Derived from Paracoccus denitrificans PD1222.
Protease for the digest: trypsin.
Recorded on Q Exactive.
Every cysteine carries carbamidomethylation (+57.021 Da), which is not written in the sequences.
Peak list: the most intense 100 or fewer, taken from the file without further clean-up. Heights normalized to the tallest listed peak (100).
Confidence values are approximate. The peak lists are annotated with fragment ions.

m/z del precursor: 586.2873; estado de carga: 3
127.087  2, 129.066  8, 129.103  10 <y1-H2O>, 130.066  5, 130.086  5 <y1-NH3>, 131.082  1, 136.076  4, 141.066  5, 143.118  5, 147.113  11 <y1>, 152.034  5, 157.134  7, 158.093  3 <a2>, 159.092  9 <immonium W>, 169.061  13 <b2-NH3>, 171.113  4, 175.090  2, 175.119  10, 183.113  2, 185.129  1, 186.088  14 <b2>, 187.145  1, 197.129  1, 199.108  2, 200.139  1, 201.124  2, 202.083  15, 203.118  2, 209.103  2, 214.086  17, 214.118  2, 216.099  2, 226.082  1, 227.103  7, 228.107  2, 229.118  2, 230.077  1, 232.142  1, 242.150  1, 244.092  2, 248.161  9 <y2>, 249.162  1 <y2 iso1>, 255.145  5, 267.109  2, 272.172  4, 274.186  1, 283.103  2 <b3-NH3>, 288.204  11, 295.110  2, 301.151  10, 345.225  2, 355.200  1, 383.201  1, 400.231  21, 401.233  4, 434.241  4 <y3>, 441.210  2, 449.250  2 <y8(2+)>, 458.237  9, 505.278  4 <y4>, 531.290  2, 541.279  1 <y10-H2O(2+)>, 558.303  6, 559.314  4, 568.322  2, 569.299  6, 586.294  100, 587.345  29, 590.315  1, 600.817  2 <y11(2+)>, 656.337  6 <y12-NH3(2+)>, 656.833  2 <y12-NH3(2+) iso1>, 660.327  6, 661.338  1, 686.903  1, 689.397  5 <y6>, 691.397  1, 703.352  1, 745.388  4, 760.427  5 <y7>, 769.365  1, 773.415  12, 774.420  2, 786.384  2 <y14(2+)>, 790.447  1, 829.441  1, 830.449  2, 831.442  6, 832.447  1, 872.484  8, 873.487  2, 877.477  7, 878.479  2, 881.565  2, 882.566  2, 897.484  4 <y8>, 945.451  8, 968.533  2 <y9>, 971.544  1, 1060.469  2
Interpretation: GQNEQTMAHAAIAWTK
Certainty: 0.99
Modifications: none
Formula: C75H117N23O24S
Calculated mass: 1755.8363 Da
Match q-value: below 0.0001
Protein: 3D-(3,5/4)-trihydroxycyclohexane-1,2-dione hydrolase (Pden_1675, A1B2M8)
Organism: Paracoccus denitrificans
Residues the ladder does not order: G1-Q2, N3-Q5, T6-M7, A11-I12